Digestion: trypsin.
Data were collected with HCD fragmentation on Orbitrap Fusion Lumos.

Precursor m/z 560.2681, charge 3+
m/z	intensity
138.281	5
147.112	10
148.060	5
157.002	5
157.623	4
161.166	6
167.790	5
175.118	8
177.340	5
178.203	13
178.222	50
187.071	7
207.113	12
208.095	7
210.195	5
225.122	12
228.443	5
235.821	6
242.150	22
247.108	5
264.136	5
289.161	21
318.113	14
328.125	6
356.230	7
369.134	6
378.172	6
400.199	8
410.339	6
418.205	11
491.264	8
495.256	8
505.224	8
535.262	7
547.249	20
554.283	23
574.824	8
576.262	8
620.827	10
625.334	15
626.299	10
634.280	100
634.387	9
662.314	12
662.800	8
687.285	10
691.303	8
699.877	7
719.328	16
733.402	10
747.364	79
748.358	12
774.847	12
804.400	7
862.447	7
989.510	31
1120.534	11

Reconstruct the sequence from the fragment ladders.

Given a precursor m/z of 560.2681 and a charge of 3+, the neutral mass equals 1677.782 Da.

Series: y; read from: C-terminus; start: water plus a proton (19.018):
y1 175.118: +156.100 = R
y2 289.161: +114.043 = N
y3 418.205: +129.044 = E
y4 547.249: +129.044 = E
y5 634.280: +87.031 = S
y6 747.364: +113.084 = L/I
y? 989.510: +242.146 = possibly E + L/I, or K + N (order not shown)
y? 1120.534: +131.024 = M
From the final y ion to the whole peptide (MH+): 558.26 = an unread stretch

Result: {558.26}M{242.146}LSEENR, incomplete where a mass is shown. Any L could be I.

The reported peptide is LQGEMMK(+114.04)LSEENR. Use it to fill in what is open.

- LQGEM: calculated 558.247, observed 558.26
- K(+114.04): calculated 242.138, observed 242.146
Peptide mass: 1677.781 Da (calculated).

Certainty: 99%
Ion assignments: y1 at 175.118; y2 at 289.161; y3 at 418.205; y4 at 547.249; y5 at 634.280; y6 at 747.364; y7 at 989.510; y7^2+ at 495.256; y8 at 1120.534; y9^2+ at 626.299; y11^2+ at 719.328; b2 at 242.150; y3-18 at 400.199; y12-17^2+ at 774.847; b2-17 at 225.122; internal-GE at 187.071; internal-GEM at 318.113; internal-K(+114.04)L at 356.230; internal-MMK(+114.04) at 505.224